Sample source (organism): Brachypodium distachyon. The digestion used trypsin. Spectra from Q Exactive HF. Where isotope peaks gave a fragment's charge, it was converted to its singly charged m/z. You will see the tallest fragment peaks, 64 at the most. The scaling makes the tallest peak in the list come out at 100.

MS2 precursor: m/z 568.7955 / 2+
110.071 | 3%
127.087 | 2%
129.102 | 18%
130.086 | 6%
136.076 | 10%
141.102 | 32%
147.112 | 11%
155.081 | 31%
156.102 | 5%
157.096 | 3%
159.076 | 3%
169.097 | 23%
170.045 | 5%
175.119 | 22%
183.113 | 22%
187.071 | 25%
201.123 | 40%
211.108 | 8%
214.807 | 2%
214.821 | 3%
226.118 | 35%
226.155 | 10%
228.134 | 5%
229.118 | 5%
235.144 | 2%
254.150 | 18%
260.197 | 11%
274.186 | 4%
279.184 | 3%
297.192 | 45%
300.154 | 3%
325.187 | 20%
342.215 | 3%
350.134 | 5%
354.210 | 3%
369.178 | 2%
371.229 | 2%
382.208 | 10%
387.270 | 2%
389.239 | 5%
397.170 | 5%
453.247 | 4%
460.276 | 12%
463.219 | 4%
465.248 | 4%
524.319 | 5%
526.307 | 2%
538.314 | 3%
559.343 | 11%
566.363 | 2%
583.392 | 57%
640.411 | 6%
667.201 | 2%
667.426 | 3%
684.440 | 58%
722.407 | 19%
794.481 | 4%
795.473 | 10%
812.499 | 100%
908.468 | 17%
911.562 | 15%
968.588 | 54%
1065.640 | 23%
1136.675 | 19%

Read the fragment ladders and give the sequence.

Converting the precursor at m/z 568.7955 (2+) to neutral mass gives 1135.576 Da.

The y ladder begins at 19.018 (water plus a proton) and is read from the C-terminus:
y1 147.112: +128.094 = K
y2 260.197: +113.085 = L/I
y3 389.239: +129.042 = E
y4 460.276: +71.037 = A
y5 559.343: +99.067 = V
y6 722.407: +163.064 = Y
y ion 908.468: +186.061 = a mass that would fit W, or A + D, or E + G
From the last y ion up to MH+: 228.12 = a mass that would fit D + L/I, or E + V

These singly charged ions give only part of the sequence: (228.12 Da)(186.061 Da)YVAELK. L stands for leucine or isoleucine, which have the same mass.

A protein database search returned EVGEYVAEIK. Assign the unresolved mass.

EV weighs 228.111, for the gap of 228.12.
GE weighs 186.064, for the gap of 186.061.
Whole peptide: calculated 1135.576 Da, measured 1135.576.

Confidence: 99%
Assigned peaks: 201.123 a2+, 722.407 y6+, 129.102 y1-H2O+, 908.468 y8+, 460.276 y4+, 559.343 y5+, 147.112 y1+, 260.197 y2+, 136.076 imm(Y), 211.108 b2-H2O+, 130.086 y1-NH3+, 397.170 b4-H2O+, 389.239 y3+, 229.118 b2+, 371.229 y3-H2O+